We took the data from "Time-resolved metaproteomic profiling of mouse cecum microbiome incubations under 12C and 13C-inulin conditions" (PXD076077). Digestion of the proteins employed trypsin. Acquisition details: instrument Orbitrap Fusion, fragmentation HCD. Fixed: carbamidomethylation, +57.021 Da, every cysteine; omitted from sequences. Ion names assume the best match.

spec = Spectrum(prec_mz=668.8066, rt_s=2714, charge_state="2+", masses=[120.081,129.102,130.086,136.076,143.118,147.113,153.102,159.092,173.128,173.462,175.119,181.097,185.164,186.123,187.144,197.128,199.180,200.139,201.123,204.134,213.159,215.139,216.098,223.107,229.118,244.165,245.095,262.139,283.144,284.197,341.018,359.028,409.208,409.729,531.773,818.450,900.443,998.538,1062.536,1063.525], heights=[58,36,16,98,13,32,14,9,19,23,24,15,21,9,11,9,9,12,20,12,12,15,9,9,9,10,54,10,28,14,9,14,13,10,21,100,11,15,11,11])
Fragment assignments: 147.113 = y1, 262.139 = y2, 409.208 = y3, 900.443 = y7, 129.102 = y1-H2O, 130.086 = y1-NH3, 120.081 = immonium F, 136.076 = immonium Y
Possible sequences:
  EGSYTNYLFDK: 99%
Modified residues: none
Calculated monoisotopic mass: 1335.5983 Da
Explained intensity: 33%
Cleavages seen: 4 of 10
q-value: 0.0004
Observed mass: 1335.599 Da
Residues whose order the peaks leave open: E1-Y4, T5-L8